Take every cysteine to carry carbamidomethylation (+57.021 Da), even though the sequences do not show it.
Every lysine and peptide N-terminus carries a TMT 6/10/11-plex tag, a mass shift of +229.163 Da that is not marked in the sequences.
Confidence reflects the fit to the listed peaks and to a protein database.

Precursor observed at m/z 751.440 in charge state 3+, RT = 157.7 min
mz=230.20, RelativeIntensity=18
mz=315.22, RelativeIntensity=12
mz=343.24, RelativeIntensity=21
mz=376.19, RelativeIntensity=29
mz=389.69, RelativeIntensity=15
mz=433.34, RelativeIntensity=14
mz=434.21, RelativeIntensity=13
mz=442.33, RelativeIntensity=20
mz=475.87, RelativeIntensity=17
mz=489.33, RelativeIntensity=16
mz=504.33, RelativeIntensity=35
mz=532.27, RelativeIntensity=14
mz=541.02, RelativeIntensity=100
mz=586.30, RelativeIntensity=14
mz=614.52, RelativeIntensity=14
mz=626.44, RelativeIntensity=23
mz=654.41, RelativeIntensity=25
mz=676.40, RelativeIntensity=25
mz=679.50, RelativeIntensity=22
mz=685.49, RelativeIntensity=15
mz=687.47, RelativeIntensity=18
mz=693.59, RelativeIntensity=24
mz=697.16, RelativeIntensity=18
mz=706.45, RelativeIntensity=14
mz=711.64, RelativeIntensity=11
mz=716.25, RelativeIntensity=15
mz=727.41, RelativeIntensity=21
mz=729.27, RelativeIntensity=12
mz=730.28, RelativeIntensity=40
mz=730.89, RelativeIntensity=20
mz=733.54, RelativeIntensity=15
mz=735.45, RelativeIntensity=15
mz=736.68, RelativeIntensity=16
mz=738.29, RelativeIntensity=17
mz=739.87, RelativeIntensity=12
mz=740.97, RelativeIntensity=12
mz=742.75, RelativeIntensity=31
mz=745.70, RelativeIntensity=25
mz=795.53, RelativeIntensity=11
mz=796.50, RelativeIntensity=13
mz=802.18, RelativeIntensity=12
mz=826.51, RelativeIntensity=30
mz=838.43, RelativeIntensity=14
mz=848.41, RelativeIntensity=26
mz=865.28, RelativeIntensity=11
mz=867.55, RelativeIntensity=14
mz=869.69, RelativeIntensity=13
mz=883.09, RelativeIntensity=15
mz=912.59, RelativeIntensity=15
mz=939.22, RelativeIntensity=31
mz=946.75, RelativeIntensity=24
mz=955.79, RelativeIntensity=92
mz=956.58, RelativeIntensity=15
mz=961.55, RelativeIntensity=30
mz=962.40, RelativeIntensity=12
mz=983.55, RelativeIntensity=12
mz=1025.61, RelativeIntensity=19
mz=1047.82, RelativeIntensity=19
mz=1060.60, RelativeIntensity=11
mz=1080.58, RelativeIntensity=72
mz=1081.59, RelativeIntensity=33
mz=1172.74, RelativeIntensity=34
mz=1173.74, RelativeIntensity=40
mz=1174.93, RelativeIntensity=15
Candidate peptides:
1. IPVASVATGFPAGQTHLK (99%)
Formula: C98[13C]8H172N24[15N]2O27 | Matched intensity: 47% | Protein: deoxyribose-phosphate aldolase (Dera, F1M1H0) | Observed mass: 2251.298 Da | Residues whose order the peaks leave open: P2-V6, T8-G9, G13-Q14
Assigned peaks: 376.19 y1 | 489.33 y2 | 626.44 y3 | 727.41 y4 | 912.59 y6 | 983.55 y7 | 1080.58 y8 | 541.02 y8 2+ | 614.52 y9 2+ | 693.59 y11 2+ | 955.79 y17 2+ | 343.24 b1 | 796.50 b6 | 867.55 b7 | 1025.61 b9 | 1172.74 b10 | 939.22 b17 2+ | 838.43 y5-NH3 | 504.33 b9-H2O 2+ | 315.22 a1 | 745.70 precursor-H2O 3+ | 1081.59 y8 iso1

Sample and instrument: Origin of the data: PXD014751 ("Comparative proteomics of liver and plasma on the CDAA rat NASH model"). Organism of origin: Rattus norvegicus. Recorded for this sample: strain: Han Wistar (RjHan:WI); time: 12 weeks on diet; diet: CDAA and CSAA animals mixed in one TMT plex. Proteolysis was carried out with trypsin. Data were collected with CID fragmentation on Orbitrap Fusion Lumos. Fragment tolerance: 0.5 m/z.